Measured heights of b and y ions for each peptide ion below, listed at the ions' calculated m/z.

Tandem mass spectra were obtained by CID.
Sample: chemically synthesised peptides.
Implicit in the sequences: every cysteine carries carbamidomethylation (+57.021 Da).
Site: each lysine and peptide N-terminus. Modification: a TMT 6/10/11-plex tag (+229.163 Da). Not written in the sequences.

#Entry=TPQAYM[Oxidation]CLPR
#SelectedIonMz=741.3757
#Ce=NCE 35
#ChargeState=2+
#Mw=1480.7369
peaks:
[331.218,666] [b1]
[576.270,166] [y9++]
[1151.534,999] [y9]
[1210.580,166] [b8]

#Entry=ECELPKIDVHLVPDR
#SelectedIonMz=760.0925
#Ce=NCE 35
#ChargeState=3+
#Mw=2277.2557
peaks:
[359.213,30] [b1]
[387.199,80] [y3]
[486.267,40] [y4]
[519.243,20] [b2]
[599.351,50] [y5]
[608.344,70] [b6++]
[648.286,190] [b3]
[664.886,70] [b7++]
[710.927,70] [y10++]
[722.400,999] [b8++]
[736.410,70] [y6]
[761.370,10] [b4]
[771.934,100] [b9++]
[815.996,220] [y12++]
[835.478,350] [y7]
[840.463,260] [b10++]
[858.423,30] [b5]
[880.517,10] [y13++]
[897.005,270] [b11++]
[946.539,290] [b12++]
[950.505,40] [y8]
[960.532,80] [y14++]
[1052.579,220] [b14++]
[1063.589,80] [y9]
[1443.792,20] [b8]
[1517.900,10] [y11]

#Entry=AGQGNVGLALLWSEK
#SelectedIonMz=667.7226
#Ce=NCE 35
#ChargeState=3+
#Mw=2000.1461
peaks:
[301.207,22] [b1]
[376.276,586] [y1]
[389.718,22] [y4++]
[446.260,43] [y5++]
[502.803,43] [y6++]
[505.318,782] [y2]
[538.321,43] [y7++]
[592.350,825] [y3]
[594.863,43] [y8++]
[623.374,65] [y9++]
[657.352,43] [b5]
[756.420,43] [b6]
[778.430,999] [y4]
[813.442,152] [b7]
[891.514,130] [y5]
[926.526,65] [b8]
[997.563,109] [b9]
[1004.598,22] [y6]
[1110.647,130] [b10]
[1223.731,109] [b11]

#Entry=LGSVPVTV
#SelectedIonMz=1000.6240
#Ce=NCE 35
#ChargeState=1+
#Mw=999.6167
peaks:
[343.254,60] [b1]
[400.276,100] [b2]
[415.255,30] [y4]
[487.308,420] [b3]
[586.376,999] [b4]
[683.429,50] [b5]
[782.497,290] [b6]
[883.545,330] [b7]

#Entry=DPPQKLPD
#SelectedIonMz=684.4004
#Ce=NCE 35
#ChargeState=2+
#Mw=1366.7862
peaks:
[231.098,30] [y2]
[344.182,30] [y3]
[345.197,739] [b1]
[442.250,30] [b2]
[463.779,30] [y6++]
[512.813,689] [b5++]
[539.303,10] [b3]
[569.355,999] [b6++]
[617.882,90] [b7++]
[667.361,160] [b4]
[701.440,30] [y4]
[829.498,30] [y5]
[926.551,60] [y6]
[1023.604,849] [y7]
[1024.619,609] [b5]
[1137.703,10] [b6]

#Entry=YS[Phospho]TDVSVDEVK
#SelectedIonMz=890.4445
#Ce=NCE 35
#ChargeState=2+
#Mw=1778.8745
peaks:
[376.276,370] [y1]
[393.234,130] [b1]
[475.344,250] [y2]
[502.795,20] [y7++]
[560.232,130] [b2]
[604.387,999] [y3]
[610.832,50] [y9++]
[661.280,60] [b3]
[719.414,310] [y4]
[776.307,480] [b4]
[818.482,190] [y5]
[875.375,350] [b5]
[905.514,649] [y6]
[1004.583,929] [y7]
[1061.475,70] [b7]
[1119.609,200] [y8]
[1176.502,430] [b8]
[1220.657,509] [y9]
[1305.545,100] [b9]
[1387.656,40] [y10]
[1404.613,130] [b10]

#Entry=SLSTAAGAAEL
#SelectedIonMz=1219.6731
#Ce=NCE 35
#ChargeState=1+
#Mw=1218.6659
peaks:
[430.286,70] [b2]
[517.318,110] [b3]
[618.366,200] [b4]
[689.403,410] [b5]
[760.440,480] [b6]
[817.462,470] [b7]
[888.499,809] [b8]
[959.536,659] [b9]
[1088.578,999] [b10]

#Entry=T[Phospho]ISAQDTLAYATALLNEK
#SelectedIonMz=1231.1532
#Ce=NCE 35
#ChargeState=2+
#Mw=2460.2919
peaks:
[376.276,200] [y1]
[411.184,107] [b1]
[505.318,120] [y2]
[524.268,107] [b2]
[611.300,53] [b3]
[619.361,493] [y3]
[626.361,53] [y9++]
[682.337,67] [b4]
[718.422,40] [y11++]
[732.445,466] [y4]
[768.945,40] [y12++]
[810.396,200] [b5]
[826.459,13] [y13++]
[845.529,693] [y5]
[890.488,40] [y14++]
[916.567,533] [y6]
[925.423,879] [b6]
[926.007,466] [y15++]
[969.523,133] [y16++]
[1017.614,839] [y7]
[1026.471,120] [b7]
[1088.651,999] [y8]
[1139.555,226] [b8]
[1210.592,400] [b9]
[1251.715,826] [y9]
[1322.752,826] [y10]
[1373.655,253] [b10]
[1435.836,200] [y11]
[1444.692,186] [b11]
[1536.883,999] [y12]
[1545.740,80] [b12]
[1616.777,67] [b13]
[1651.910,226] [y13]
[1729.861,133] [b14]
[1779.969,173] [y14]
[1842.945,107] [b15]
[1851.006,147] [y15]
[1938.038,266] [y16]

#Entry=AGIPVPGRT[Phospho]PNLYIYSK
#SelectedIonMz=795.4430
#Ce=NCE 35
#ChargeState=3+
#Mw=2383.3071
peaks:
[301.207,80] [b1]
[313.689,10] [y3++]
[358.229,220] [b2]
[376.276,160] [y1]
[463.308,100] [y2]
[471.313,579] [b3]
[489.308,130] [b8++]
[508.305,20] [y6++]
[565.326,50] [y7++]
[568.366,30] [b4]
[579.815,649] [b9++]
[613.853,70] [y8++]
[626.371,260] [y3]
[628.342,50] [b10++]
[667.434,639] [b5]
[685.363,210] [b11++]
[704.360,30] [y9++]
[739.455,330] [y4]
[741.905,290] [b12++]
[782.410,40] [y10++]
[810.921,280] [y11++]
[821.508,50] [b7]
[823.437,210] [b13++]
[859.447,360] [y12++]
[879.979,170] [b14++]
[902.518,300] [y5]
[908.982,559] [y13++]
[957.508,509] [y14++]
[961.511,110] [b15++]
[977.609,20] [b8]
[1005.027,30] [b16++]
[1014.050,20] [y15++]
[1015.603,120] [y6]
[1042.561,80] [y16++]
[1129.646,20] [y7]
[1158.623,10] [b9]
[1226.698,999] [y8]

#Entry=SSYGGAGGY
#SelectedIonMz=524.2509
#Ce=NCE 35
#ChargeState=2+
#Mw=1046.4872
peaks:
[182.081,370] [y1]
[239.103,278] [y2]
[296.124,351] [y3]
[367.161,111] [y4]
[404.234,130] [b2]
[424.183,407] [y5]
[481.204,222] [y6]
[567.298,240] [b3]
[624.319,167] [b4]
[644.267,37] [y7]
[681.341,130] [b5]
[731.299,19] [y8]
[752.378,777] [b6]
[809.399,555] [b7]
[866.421,999] [b8]